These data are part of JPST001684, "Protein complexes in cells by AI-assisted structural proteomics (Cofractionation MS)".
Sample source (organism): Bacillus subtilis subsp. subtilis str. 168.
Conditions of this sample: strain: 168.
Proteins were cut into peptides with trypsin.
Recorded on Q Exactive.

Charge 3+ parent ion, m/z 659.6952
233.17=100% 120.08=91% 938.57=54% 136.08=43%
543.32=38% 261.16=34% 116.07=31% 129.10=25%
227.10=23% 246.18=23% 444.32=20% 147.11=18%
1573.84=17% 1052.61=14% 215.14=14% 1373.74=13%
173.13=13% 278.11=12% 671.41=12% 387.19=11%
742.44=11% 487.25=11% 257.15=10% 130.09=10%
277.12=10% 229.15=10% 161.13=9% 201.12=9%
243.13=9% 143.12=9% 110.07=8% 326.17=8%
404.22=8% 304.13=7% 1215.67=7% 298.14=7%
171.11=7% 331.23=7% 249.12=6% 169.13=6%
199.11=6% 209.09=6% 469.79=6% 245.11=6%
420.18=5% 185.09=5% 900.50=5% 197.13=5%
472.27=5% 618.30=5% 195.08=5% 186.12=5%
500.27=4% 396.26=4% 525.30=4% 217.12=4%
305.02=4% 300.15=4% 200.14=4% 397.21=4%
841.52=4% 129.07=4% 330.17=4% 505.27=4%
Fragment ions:
233.17 a2+
120.08 immonium F
938.57 y9+
136.08 immonium Y
543.32 y5+
261.16 b2+
129.10 y1-H2O+
227.10 internal E(me)T-H2O
246.18 y2+
147.11 y1+
1573.84 y15+
1052.61 y10+
1373.74 y13+
173.13 internal TV-CO
278.11 internal YN
671.41 y6+
742.44 y7+
487.25 b4-H2O+
130.09 y1-NH3+
229.15 y2-NH3+
201.12 internal TV
143.12 internal VA-CO
404.22 b3+
1215.67 y11+
298.14 internal PAE
171.11 internal VA
169.13 internal PV-CO
469.79 y9++
245.11 internal E(me)T
197.13 internal PV
396.26 internal PVAK
525.30 y5-H2O+
217.12 internal E(me)T-CO
300.15 internal AEV
200.14 internal AK
397.21 internal PAEV
841.52 y8+
505.27 b4+
Interpretation: FIE(me)TVGTYNPVAKPAEVK, probability 90%
Calculated monoisotopic mass: 1976.0619 Da | Error: +1.0 ppm | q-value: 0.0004 | Protein match: Small ribosomal subunit protein bS16 (rpsP, P21474) | Residues: 33-50 | Species: Bacillus subtilis | Order not shown by the fragments: F1-I2, G6-T7, P14-E16